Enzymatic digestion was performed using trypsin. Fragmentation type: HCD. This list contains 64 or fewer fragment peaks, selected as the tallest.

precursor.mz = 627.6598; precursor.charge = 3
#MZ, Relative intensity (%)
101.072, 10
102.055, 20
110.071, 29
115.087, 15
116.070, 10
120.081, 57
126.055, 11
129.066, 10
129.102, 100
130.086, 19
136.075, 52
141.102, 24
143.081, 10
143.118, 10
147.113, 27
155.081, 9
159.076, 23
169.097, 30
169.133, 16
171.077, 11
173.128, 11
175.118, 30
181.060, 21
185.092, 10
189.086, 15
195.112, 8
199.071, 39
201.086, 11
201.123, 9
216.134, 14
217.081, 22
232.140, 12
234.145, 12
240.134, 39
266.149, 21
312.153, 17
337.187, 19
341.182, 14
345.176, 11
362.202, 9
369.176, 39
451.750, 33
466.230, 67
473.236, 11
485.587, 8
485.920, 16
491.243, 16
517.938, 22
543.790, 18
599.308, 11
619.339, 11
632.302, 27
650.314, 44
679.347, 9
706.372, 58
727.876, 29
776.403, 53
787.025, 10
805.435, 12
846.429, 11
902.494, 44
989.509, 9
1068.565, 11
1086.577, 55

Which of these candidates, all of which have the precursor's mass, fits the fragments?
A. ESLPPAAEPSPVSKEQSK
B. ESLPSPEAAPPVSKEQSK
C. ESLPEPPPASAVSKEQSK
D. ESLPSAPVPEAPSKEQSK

ESLPPAAEPSPVSKEQSK, choice A.

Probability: 99%
Interpreted peaks: 147.113 y1; 234.145 y2; 362.202 y3; 491.243 y4; 619.339 y5; 706.372 y6; 805.435 y7; 902.494 y8; 451.750 y8²⁺; 1086.577 y10; 543.790 y10²⁺; 679.347 y13²⁺; 727.876 y14²⁺; 776.403 y15²⁺; 517.938 y15³⁺; 217.081 b2; 129.102 y1-H2O; 130.086 y1-NH3; 216.134 y2-H2O; 345.176 y3-NH3; 473.236 y4-H2O; 1068.565 y10-H2O; 599.308 y11-H2O²⁺; 199.071 b2-H2O; 312.153 b3-H2O; 102.055 a1; 189.086 a2; 240.134 internal PAA; 266.149 internal PPA; 337.187 internal PPAA; 369.176 internal PAAE; 466.230 internal PPAAE; 101.072 immonium Q